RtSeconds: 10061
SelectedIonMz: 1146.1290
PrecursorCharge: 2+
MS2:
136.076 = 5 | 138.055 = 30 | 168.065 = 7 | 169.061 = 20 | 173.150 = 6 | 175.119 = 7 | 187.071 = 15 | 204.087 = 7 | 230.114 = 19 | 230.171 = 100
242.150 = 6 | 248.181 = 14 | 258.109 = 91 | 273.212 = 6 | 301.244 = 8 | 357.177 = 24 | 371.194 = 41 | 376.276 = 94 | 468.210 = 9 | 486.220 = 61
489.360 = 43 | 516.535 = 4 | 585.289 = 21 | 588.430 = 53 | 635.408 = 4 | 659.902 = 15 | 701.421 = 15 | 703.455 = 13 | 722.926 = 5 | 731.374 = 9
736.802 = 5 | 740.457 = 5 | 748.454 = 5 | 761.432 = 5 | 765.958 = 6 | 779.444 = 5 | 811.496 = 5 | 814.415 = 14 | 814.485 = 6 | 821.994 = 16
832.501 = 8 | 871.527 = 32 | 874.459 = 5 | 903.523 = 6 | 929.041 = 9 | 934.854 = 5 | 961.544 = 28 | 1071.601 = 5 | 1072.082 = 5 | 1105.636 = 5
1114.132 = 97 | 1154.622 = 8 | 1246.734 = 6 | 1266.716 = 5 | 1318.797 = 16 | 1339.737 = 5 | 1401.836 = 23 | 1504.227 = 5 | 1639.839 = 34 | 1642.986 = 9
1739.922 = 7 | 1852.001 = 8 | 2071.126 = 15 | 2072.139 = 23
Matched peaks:
m/z 169.061: b2-H2O
m/z 187.071: b2
m/z 230.114: a3
m/z 230.171: whole tag
m/z 242.150: LQ internal
m/z 258.109: b3
m/z 357.177: GALD internal
m/z 371.194: b4
m/z 376.276: y1
m/z 468.210: b5-H2O
m/z 486.220: b5
m/z 489.360: y2
m/z 585.289: b6
m/z 588.430: y3
m/z 703.455: y4
m/z 731.374: K[TMT6plex]EED internal
m/z 814.485: y5-H2O
m/z 832.501: y5
m/z 871.527: y11-CH4SO++
m/z 903.523: y11++
m/z 961.544: y6
m/z 1114.132: parent-CH4SO++
m/z 1318.797: y7
m/z 1401.836: y8-CH4SO
m/z 1639.839: b13-CH4SO
m/z 1642.986: y10-CH4SO
m/z 1852.001: b15-CH4SO
Top candidate: [Acetyl]-SGALDVLQM[Oxidation]K[TMT6plex]EEDVLK[TMT6plex]
Certainty: 99%
Next best: -
Modifications: acetylation on the N-terminus, oxidation on M9, a TMT 6/10/11-plex tag on K10 and a TMT 6/10/11-plex tag on K16
Chemical formula: C94[13C]8H173N21[15N]2O33S
Bonds covered: 12 of 15
Measured neutral mass: 2290.243 Da

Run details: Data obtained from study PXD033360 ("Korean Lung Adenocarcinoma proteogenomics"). Material from Homo sapiens was analysed. Enzyme: trypsin. Fragmentation was carried out by HCD, with Q Exactive as the instrument.